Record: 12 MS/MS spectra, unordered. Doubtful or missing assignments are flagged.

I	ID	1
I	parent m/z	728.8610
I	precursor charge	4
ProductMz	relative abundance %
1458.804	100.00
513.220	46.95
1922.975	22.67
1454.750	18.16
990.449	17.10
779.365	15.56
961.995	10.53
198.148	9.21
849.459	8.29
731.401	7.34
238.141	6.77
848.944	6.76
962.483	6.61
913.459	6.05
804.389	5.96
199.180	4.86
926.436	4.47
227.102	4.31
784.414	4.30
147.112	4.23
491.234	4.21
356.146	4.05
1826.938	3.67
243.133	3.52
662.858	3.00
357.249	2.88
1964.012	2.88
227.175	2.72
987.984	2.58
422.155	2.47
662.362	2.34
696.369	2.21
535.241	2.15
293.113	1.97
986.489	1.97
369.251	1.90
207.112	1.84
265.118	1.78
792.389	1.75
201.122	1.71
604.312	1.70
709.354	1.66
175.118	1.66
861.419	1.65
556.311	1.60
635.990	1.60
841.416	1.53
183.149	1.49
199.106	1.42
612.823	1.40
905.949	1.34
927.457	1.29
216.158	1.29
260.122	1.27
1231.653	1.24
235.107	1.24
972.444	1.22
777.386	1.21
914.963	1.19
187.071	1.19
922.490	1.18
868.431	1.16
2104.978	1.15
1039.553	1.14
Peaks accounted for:
147.11	y1 +K
357.25	y3 +PL
612.82	y10^2
662.36	y11^2 +V
1454.75	y12 +M
784.41	y13^2 +L
848.94	y14^2 +E
913.46	y15^2 +E
1922.98	y16 +P
962.00	y16^2
804.39	b7
861.42	b8 +G
990.45	b9 +E
604.31	y10-17^2
972.44	b9-18
535.24	b10-18^2
356.15	internal EPE
Best hit: KLNFN[+0.9840]GEGEPEELMVDNWRPAQPLK, moderate / KLN[+0.9840]FNGEGEPEELMVDNWRPAQPLK, very weak
Taxon: Homo sapiens; Precursor neutral mass: 2911.415 Da

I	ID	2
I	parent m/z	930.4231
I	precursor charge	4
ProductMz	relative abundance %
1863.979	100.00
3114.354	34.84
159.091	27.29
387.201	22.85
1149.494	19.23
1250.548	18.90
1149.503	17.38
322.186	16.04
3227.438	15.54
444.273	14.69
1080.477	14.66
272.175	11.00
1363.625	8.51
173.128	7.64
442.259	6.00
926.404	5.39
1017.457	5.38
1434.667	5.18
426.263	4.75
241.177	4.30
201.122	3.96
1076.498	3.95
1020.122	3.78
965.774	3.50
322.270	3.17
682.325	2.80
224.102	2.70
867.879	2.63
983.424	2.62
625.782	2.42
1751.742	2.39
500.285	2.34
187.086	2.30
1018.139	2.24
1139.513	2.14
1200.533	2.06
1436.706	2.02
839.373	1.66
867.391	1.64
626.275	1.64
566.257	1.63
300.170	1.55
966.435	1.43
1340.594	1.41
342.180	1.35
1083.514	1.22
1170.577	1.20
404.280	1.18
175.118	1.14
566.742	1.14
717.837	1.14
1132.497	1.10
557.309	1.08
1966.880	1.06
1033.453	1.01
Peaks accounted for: nothing assigned
Best hit: no reliable match
Precursor neutral mass: 3717.663 Da

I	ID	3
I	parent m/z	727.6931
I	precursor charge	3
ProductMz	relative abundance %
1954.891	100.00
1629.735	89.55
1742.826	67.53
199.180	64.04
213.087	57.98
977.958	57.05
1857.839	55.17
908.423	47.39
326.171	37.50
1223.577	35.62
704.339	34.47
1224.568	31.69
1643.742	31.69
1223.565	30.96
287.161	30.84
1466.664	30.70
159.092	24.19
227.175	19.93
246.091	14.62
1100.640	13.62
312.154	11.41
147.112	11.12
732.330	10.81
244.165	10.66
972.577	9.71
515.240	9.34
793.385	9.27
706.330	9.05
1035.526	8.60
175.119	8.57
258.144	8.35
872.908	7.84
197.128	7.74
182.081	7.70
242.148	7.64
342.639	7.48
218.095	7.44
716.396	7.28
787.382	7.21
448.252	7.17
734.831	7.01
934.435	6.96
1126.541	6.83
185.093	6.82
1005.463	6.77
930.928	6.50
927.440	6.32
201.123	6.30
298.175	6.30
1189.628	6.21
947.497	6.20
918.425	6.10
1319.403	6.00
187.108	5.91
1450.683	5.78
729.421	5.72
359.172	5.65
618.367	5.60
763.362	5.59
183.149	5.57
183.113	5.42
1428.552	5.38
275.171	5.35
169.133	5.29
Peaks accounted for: nothing assigned
Best hit: no peptide assigned
Precursor neutral mass: 2180.057 Da

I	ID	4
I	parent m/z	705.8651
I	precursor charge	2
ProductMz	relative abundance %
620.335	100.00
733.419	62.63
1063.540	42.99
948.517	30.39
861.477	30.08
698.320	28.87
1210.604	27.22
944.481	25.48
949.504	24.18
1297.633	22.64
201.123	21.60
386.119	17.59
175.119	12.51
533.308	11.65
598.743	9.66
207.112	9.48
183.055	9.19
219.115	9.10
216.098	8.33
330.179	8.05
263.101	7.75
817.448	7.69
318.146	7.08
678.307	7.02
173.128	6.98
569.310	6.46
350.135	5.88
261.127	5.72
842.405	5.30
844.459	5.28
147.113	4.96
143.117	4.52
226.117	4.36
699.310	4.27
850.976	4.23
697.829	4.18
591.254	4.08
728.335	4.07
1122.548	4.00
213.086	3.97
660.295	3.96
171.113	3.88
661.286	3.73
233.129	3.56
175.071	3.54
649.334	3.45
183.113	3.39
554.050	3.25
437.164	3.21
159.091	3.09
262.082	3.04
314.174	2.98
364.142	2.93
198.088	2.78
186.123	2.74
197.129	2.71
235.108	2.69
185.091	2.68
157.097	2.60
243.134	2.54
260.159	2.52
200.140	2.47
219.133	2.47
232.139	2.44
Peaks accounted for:
175.12	y1 +R
533.31	y4 +TTK[+27.9949]
620.34	y5 +S
733.42	y6 +I
861.48	y7 +Q
948.52	y8 +S
1063.54	y9 +D
1210.60	y10 +F
1297.63	y11 +S
201.12	b2 +IS
678.31	b6
844.46	y7-17
183.11	b2-18
330.18	b3-18
660.30	b6-18
661.29	b6-17
173.13	a2
198.09	internal SQ-18
207.11	internal SF-28
216.10	internal SQ
235.11	internal SF
263.10	internal FD
350.14	internal SFD
437.16	internal SFDS
Best hit: ISFDSQISTTK[+27.9949]R, strong
Molecular formula: C60H99N17O22; Calculated monoisotopic mass: 1409.7151 Da; Taxon: Homo sapiens; Precursor neutral mass: 1409.716 Da

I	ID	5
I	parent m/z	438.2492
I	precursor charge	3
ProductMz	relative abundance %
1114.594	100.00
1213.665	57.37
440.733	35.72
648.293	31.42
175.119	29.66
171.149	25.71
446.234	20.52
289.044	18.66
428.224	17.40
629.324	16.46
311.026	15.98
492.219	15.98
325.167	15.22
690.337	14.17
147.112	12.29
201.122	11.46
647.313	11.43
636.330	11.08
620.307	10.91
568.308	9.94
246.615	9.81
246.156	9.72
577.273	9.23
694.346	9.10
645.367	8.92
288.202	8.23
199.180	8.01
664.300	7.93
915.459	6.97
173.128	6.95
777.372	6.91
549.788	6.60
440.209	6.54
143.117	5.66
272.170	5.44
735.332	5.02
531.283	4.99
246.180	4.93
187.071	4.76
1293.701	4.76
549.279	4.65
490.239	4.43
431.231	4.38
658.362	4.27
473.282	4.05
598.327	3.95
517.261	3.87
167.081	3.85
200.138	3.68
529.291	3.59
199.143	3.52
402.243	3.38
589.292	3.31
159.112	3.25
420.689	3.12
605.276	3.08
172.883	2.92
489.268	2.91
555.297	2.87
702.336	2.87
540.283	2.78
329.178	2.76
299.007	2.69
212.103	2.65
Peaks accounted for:
175.12	y1 +R
246.16	y2 +A
473.28	y4 +NL
658.36	y6 +GQ
915.46	y8 +EQ
529.29	y9^2 +K[+14.0157]
1114.59	y10 +G
1213.67	y11 +V
199.14	b2 +VV
598.33	y11-18^2
171.15	a2
329.18	internal GK[+14.0157]E
Best hit: VVGK[+14.0157]EQGQNLAR, strong
Molecular formula: C55H97N19O18; Calculated monoisotopic mass: 1311.7259 Da; Precursor neutral mass: 1311.726 Da

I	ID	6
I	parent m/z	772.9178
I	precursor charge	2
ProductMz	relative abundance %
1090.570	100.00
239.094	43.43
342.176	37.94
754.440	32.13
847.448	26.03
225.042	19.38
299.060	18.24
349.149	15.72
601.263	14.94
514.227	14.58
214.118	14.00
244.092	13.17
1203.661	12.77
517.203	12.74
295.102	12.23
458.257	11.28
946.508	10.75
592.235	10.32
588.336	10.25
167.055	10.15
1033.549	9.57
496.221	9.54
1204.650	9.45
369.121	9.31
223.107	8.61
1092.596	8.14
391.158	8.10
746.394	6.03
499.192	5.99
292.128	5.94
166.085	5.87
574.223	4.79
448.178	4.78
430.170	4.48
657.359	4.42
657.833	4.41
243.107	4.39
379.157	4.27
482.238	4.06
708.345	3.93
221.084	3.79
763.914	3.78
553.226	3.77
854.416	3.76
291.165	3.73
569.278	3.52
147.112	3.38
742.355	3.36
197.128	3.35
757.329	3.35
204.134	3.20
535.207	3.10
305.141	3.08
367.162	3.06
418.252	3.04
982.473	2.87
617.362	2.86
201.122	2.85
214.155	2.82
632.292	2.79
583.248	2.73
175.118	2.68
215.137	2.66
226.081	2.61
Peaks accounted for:
175.12	y1 +R
617.36	y5
746.39	y6 +Q[+0.9840]
847.45	y7 +T
1203.66	y10 +EVK
214.12	b2 +NV
342.18	b4 +AG
657.36	y12-18^2
763.91	precursor-18^2
Best hit: NVAGEVKTQ[+0.9840]EVTLR, weak
Precursor neutral mass: 1543.821 Da

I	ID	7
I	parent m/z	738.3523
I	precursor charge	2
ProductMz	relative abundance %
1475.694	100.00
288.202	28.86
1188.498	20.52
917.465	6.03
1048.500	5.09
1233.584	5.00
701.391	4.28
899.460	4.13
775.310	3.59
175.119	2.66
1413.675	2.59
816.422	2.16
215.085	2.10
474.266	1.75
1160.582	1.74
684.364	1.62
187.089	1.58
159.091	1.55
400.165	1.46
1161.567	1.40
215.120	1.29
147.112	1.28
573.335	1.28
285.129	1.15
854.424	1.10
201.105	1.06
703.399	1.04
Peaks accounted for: nothing assigned
Best hit: unassigned
Precursor neutral mass: 1474.690 Da

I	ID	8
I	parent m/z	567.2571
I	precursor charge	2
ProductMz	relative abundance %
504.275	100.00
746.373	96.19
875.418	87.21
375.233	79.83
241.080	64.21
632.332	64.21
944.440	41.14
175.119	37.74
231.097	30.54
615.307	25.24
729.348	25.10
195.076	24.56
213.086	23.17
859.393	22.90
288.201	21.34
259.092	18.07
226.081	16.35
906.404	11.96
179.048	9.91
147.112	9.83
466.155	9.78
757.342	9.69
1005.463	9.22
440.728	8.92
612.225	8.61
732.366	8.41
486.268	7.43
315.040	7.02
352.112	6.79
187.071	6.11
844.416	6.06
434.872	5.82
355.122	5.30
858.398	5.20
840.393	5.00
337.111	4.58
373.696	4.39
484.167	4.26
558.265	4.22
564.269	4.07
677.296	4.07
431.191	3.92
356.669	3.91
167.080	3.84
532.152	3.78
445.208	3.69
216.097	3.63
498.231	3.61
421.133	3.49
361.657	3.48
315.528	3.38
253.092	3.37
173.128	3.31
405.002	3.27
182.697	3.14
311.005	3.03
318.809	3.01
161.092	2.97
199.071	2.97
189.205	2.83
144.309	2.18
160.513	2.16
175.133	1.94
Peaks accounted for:
175.12	y1 +R
288.20	y2 +L
375.23	y3 +S
504.28	y4 +E
632.33	y5 +Q
746.37	y6 +N
373.70	y6^2
875.42	y7 +E
259.09	b2 +EE
486.27	y4-18
615.31	y5-17
729.35	y6-17
858.40	y7-17
241.08	b2-18
484.17	b4-18
612.23	b5-18
231.10	a2
Best hit: EEENQESLR, very strong
Molecular formula: C44H72N14O21; Calculated monoisotopic mass: 1132.4996 Da; Taxon: Homo sapiens; Precursor neutral mass: 1132.500 Da

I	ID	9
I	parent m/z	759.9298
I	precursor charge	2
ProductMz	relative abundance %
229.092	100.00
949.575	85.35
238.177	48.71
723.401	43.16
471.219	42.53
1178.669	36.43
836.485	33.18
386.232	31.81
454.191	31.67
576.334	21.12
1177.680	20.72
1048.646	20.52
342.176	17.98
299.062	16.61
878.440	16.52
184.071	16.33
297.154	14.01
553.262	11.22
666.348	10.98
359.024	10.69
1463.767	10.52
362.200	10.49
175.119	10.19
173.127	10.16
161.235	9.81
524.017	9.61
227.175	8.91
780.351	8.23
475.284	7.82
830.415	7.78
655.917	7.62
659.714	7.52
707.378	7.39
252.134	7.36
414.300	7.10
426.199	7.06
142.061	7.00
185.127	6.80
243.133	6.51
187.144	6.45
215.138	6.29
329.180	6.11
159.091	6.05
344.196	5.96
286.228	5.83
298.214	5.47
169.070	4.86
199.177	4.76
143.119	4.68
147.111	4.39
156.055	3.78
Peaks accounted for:
147.11	y1 +K
362.20	y3 +QS
475.28	y4 +I
576.33	y5 +T
723.40	y6 +F
836.49	y7 +L
949.58	y8 +L
1048.65	y9 +V
1177.68	y10 +E
229.09	b2 +[+57.0215]-GN
342.18	b3 +L
471.22	b4 +E
344.20	y3-18
454.19	b4-17
553.26	b5-17
666.35	b6-17
187.14	internal TI-28
215.14	internal TI
227.18	internal LL
243.13	internal LE
329.18	internal IQS
Best hit: [+57.0215]-GNLEVLLFTIQSK, weak
Precursor neutral mass: 1517.845 Da

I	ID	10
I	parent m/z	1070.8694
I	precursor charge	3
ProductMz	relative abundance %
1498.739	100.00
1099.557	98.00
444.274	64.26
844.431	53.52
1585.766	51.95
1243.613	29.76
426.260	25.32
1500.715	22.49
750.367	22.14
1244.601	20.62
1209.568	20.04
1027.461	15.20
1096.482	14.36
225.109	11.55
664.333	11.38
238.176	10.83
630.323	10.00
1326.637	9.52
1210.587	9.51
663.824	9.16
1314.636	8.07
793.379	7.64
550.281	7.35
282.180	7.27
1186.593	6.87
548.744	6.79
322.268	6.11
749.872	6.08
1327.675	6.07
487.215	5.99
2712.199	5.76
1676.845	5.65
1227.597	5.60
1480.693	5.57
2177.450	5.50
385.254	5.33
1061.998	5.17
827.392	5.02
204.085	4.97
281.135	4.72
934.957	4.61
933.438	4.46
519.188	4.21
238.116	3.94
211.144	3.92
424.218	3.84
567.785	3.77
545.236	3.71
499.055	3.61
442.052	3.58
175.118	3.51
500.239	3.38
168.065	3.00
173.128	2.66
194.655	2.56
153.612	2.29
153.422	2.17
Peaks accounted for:
175.12	y1 +R
385.25	y3 +PI
844.43	y8
1099.56	y11 +PSA
550.28	y11^2
1186.59	y12 +S
1243.61	y13 +G
1314.64	y14 +A
1498.74	y16 +PS
749.87	y16^2
1585.77	y17 +S
793.38	y17^2
827.39	b8
1027.46	b10 +EA
1227.60	b12 +SI
1326.64	b13 +V
1480.69	y16-18
1096.48	b11-18
1209.57	b12-18
211.14	internal PI
Best hit: AN[+0.9840]NNIDALEASIVISVSPSAGSPSAPGSSMPIR, very weak / ANN[+0.9840]NIDALEASIVISVSPSAGSPSAPGSSMPIR, very weak / ANNN[+0.9840]IDALEASIVISVSPSAGSPSAPGSSMPIR, very weak
Taxon: Homo sapiens; Precursor neutral mass: 3209.586 Da

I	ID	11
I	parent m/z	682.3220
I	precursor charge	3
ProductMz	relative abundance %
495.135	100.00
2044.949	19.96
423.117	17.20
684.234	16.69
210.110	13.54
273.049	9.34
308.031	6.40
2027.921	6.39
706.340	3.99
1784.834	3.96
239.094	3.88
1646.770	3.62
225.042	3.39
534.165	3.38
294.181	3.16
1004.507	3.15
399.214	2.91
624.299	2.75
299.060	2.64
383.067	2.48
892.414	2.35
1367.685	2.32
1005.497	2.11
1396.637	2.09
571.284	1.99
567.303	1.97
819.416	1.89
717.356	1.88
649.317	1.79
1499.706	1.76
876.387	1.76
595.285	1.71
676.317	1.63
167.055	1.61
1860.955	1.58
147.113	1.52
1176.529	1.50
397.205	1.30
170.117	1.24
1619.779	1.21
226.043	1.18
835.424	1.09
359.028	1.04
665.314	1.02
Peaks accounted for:
147.11	y1 +K
294.18	y2 +F
649.32	y5 +PEE
706.34	y6 +G
819.42	y7 +L
1004.51	y10 +GGA
571.28	y11^2 +H
1499.71	y14 +DKD
1646.77	y15 +F
892.41	y16^2 +H
595.29	y16^3
1396.64	b13
876.39	b16^2 +PEE
676.32	precursor-18^3
2044.95	precursor
Best hit: FNHFDKDHGGALGPEEFK, strong
Molecular formula: C93H129N25O28; Calculated monoisotopic mass: 2043.9439 Da; Taxon: Homo sapiens; Precursor neutral mass: 2043.944 Da

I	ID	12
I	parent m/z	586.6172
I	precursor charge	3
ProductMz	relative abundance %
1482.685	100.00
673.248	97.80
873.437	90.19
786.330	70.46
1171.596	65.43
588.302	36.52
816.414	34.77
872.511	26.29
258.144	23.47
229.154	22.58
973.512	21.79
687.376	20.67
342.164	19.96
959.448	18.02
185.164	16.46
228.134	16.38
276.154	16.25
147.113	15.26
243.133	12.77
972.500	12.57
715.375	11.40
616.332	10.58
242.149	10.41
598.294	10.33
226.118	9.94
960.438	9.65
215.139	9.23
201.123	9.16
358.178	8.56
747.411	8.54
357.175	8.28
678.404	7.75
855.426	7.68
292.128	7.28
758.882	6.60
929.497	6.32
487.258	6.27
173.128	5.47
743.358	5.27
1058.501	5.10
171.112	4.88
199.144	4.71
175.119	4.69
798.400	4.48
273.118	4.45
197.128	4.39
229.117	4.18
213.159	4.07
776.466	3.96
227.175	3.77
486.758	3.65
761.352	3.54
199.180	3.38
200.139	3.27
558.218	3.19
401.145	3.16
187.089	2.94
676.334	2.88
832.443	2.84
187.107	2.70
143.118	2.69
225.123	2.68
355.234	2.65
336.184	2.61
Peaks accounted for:
147.11	y1 +K
276.15	y2 +E
715.38	y6
816.41	y7 +T
873.44	y8 +G
972.50	y9 +V
486.76	y9^2
558.22	b5
673.25	b6 +D
786.33	b7 +I
1482.69	b14
258.14	y2-18
187.09	y3-18^2
798.40	y7-18
855.43	y8-18
197.13	b2-64
185.16	internal IV-28
201.12	internal DI-28
213.16	internal IV
229.12	internal DI
Best hit: M[+15.9949]LD[-18.0106]AEDIVGTARPDEK, weak / M[+15.9949]LDAED[-18.0106]IVGTARPDEK, very weak / M[+15.9949]LDAE[-18.0106]DIVGTARPDEK, very weak
Taxon: Homo sapiens; Precursor neutral mass: 1756.830 Da

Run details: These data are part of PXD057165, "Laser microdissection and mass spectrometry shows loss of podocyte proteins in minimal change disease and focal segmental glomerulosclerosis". Sample source (organism): Homo sapiens. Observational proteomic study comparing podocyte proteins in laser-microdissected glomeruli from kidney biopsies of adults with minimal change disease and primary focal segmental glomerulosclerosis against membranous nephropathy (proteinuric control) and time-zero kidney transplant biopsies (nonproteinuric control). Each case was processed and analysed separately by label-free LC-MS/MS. Peptides were produced with trypsin as the protease. These spectra were measured on Q Exactive.